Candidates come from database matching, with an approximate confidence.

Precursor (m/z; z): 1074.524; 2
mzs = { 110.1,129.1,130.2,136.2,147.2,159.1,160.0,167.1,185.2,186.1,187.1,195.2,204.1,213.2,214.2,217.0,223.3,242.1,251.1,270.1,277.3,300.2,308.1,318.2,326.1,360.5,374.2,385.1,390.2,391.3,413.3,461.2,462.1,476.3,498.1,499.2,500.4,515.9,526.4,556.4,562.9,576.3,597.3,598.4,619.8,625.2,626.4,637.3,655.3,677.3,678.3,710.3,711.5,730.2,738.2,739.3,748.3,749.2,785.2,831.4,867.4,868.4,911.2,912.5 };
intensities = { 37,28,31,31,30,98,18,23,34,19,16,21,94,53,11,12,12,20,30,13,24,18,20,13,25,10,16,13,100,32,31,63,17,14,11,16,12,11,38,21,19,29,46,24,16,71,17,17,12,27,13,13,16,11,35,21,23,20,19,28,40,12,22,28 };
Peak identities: y1 147.2, y2 204.1, y3 390.2, y4 461.2, y5 576.3, y6 677.3, y7 748.3, b2 213.2, b3 300.2, b8 867.4, y1-H2O 129.1, b2-H2O 195.2, a2 185.2, a6 597.3, a7 710.3, imm H 110.1, imm Y 136.2, imm W 159.1, y3 13C 391.3, y4 13C 462.1, y6 13C 678.3, b8 13C 868.4
First choice: VLSMGHLEEQLYATDAWGK - almost certain, 99%
Elemental formula: C96H146N24O30S; Intensity explained: 50%; Bond coverage: 10 of 18; Order not fixed by the main ion series: V1-L2, M4-E8, E9-Y12

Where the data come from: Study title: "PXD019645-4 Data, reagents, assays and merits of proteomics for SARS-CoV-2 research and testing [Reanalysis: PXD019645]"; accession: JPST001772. Protease for the digest: trypsin. Spectra from Orbitrap Fusion Lumos. Low-resolution MS/MS; allow 0.5 m/z on fragment masses.